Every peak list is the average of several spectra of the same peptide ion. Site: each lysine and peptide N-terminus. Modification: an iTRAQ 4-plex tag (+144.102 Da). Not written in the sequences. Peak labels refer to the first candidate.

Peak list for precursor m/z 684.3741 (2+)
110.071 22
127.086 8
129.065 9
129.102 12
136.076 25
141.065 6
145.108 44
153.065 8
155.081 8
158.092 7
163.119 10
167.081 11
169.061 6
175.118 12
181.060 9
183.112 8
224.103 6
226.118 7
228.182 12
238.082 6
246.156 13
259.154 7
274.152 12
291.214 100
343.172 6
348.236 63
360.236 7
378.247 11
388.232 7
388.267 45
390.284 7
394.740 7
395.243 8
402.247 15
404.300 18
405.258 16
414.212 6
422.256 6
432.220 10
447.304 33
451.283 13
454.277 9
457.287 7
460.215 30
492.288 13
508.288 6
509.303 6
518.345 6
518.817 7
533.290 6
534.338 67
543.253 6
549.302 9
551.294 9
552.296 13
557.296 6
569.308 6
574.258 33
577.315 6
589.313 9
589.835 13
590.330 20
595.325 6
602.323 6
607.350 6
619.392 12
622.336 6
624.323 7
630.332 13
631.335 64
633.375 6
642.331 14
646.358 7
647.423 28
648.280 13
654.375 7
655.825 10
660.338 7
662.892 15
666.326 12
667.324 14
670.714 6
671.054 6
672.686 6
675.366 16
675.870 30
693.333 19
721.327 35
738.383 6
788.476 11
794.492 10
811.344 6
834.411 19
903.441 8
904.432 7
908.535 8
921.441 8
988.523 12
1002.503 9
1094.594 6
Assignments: {"291.214": "y1", "348.236": "y2", "447.304": "y3", "534.338": "y4", "647.423": "y5", "794.492": "y6", "908.535": "y7", "1094.594": "y9", "274.152": "b1", "460.215": "b3", "574.258": "b4", "721.327": "b5", "834.411": "b6", "921.441": "b7", "1002.503": "b8-H2O", "246.156": "a1", "432.220": "a3", "693.333": "a5", "675.366": "precursor-H2O(2+)", "145.108": "tag ion"}
Candidate: EGENFLSVGK, very high, 99%
Theoretical neutral mass: 1366.7336 Da | Share of listed intensity explained: 40% | Backbone bonds with an ion: 8 of 9 | Order taken from the database: G2-E3

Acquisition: Sample source (organism): Plasmodium falciparum. Fragmentation type: HCD.